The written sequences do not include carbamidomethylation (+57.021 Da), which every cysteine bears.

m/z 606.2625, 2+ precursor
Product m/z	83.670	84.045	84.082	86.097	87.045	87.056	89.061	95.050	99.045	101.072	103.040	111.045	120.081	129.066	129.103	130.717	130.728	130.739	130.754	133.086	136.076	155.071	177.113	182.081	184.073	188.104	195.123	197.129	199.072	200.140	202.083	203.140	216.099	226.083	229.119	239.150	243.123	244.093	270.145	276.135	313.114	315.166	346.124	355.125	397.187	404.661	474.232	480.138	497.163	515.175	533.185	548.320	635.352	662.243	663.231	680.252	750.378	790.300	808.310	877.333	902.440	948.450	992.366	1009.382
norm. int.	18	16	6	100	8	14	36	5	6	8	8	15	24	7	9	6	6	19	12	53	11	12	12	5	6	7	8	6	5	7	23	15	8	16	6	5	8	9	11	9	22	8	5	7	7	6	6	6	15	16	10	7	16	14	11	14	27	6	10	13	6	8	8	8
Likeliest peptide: ENSSDFQSNIA (prob. 0.99)
Modified residues: none; Formula: C49H74N14O22; Theoretical neutral mass: 1210.5102 Da; Intensity explained: 42%; Bond coverage: 5 of 10; From protein: Heterogeneous nuclear ribonucleoprotein H (HNRNPH1, P31943); Position in protein: 439-449; Taxon: Homo sapiens; Precursor neutral mass: 1210.510 Da
Fragment matches: 203.140 (y2 +IA), 244.093 (b2 +EN), 533.185 (b5 +SSD), 680.252 (b6 +F), 808.310 (b7 +Q), 1009.382 (b9 +SN), 226.083 (b2-H2O), 313.114 (b3-H2O), 515.175 (b5-H2O), 662.243 (b6-H2O), 663.231 (b6-NH3), 790.300 (b7-H2O), 877.333 (b8-H2O), 992.366 (b9-NH3), 216.099 (a2), 315.166 (internal SNI), 84.045 (imm(E-H2O)), 86.097 (imm(L/I)), 87.056 (imm(N)), 101.072 (imm(Q)), 120.081 (imm(F))

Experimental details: The sample under study is from Homo sapiens. Digestion protocol: none (no protease). The measurements were made on Q Exactive HF.